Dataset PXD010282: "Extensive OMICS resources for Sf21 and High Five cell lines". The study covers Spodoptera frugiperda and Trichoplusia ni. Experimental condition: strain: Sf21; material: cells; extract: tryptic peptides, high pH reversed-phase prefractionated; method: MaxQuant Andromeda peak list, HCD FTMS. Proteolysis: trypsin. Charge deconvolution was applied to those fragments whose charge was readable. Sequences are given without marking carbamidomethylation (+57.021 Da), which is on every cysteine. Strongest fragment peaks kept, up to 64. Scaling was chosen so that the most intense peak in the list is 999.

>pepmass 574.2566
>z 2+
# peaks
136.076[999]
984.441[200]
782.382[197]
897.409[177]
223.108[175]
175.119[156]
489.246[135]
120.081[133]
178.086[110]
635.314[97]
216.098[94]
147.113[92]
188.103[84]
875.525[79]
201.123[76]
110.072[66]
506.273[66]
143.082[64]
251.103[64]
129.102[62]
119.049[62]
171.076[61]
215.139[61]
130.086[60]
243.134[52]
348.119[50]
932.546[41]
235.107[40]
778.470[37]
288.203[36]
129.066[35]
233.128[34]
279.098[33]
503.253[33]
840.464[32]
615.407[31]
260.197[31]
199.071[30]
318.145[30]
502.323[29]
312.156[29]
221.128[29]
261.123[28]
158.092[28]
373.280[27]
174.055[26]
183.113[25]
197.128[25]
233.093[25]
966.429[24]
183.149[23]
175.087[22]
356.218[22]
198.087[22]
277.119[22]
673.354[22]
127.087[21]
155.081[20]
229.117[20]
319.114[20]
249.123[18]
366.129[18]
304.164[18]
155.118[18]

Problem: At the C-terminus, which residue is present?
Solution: Arginine [R].

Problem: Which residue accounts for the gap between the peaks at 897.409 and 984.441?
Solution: A difference of 87.032 is observed; it matches serine (S), residue mass 87.032.

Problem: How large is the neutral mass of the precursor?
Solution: Result 1146.499 Da; calc: (m/z − 1.00728) × 2.

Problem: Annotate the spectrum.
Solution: [(175.119, "y1"), (288.203, "y2"), (506.273, "y3"), (635.314, "y4"), (782.382, "y5"), (897.409, "y6"), (984.441, "y7"), (251.103, "b2"), (366.129, "b3"), (158.092, "y1-NH3"), (489.246, "y3-NH3"), (966.429, "y7-H2O"), (233.093, "b2-H2O"), (348.119, "b3-H2O"), (223.108, "a2"), (249.123, "internal FE-CO"), (277.119, "internal FE"), (120.081, "immonium F"), (136.076, "immonium Y")]

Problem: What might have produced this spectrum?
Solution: YSDFEW[Dioxidation]LR (confidence 90%)